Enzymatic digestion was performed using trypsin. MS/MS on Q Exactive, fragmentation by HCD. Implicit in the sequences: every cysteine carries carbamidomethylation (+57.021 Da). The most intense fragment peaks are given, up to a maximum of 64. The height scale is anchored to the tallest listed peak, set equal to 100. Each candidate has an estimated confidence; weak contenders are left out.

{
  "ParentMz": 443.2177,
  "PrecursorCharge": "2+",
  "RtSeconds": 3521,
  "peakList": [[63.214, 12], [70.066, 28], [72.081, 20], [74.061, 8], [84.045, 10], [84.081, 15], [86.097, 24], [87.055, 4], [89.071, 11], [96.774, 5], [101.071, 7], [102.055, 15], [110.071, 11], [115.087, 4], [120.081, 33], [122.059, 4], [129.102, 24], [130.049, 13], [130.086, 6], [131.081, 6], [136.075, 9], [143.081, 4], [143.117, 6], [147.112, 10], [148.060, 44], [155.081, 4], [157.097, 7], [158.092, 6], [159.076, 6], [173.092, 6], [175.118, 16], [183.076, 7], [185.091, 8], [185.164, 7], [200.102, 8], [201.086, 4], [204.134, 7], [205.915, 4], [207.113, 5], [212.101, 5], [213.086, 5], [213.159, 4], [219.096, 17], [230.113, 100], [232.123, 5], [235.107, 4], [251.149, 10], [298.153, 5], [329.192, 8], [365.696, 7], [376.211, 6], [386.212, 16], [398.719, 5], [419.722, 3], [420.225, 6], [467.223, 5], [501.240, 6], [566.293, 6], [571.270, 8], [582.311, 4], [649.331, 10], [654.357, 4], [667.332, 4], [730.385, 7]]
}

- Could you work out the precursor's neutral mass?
  The neutral mass is 884.421 Da, from (m/z − 1.00728) × 2.

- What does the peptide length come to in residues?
  Number of residues: 8.

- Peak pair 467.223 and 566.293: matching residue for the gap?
  It works out to 99.070, which fits valine (V) (residue mass 99.068).

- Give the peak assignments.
  72.08 (immonium V); 74.06 (immonium T); 84.05 (immonium E-H2O); 86.10 (immonium L/I); 102.06 (immonium E); 110.07 (immonium H); 130.05 (y1-H2O+); 148.06 (y1+); 201.09 (y2-H2O+); 219.10 (y2+); 251.15 (b2+); 467.22 (b4+); 566.29 (b5+); 649.33 (b6-H2O+); 667.33 (b6+)

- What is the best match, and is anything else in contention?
  1. LHSEVTAE - high, 98%

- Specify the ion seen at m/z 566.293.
  The ion at m/z 566.293 is b5+, corresponding to the first 5 residues (LHSEV), charge 1+.